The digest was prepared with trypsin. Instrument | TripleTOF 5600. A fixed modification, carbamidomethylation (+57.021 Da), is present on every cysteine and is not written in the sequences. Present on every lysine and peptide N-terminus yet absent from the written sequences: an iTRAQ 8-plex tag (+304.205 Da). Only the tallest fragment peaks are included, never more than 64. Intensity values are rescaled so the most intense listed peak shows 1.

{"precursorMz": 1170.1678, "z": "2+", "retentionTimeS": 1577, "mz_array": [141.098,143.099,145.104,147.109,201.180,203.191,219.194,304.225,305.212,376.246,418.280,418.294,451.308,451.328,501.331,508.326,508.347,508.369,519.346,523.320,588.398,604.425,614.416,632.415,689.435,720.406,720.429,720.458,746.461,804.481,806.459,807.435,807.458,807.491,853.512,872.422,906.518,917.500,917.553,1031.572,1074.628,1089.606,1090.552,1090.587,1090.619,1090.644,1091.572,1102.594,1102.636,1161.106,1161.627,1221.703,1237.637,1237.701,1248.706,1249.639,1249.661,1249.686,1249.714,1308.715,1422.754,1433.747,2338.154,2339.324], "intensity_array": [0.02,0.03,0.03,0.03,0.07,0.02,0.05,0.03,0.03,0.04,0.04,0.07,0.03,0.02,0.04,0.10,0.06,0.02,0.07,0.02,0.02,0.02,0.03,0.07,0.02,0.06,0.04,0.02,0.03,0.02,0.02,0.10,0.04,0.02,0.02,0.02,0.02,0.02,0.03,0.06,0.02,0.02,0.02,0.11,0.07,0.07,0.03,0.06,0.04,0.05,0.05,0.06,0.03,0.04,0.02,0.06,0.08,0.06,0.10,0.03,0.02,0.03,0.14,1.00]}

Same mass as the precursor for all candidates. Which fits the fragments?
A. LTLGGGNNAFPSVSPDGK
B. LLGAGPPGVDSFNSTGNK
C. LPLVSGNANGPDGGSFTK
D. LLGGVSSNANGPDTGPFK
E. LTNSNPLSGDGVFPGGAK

Which one? A, LTLGGGNNAFPSVSPDGK. Tally of matched b and y ions: 15 for A, 2 for B, 1 for C, 3 for D and 3 for E.

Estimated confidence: confident, 99%
Labelled peaks:
cleaved tag 305.212
b1 418.294
b2-H2O 501.331
y2 508.347
b2 519.346
a3 604.425
b3-H2O 614.416
y4 720.429
b5 746.461
y5 807.458
y6 906.518
b7 917.553
b8 1031.572
a9 1074.628
y8 1090.619
b9 1102.636
parent-NH3^2 1161.627
b10 1249.686
y10 1308.715
y11 1422.754
b12 1433.747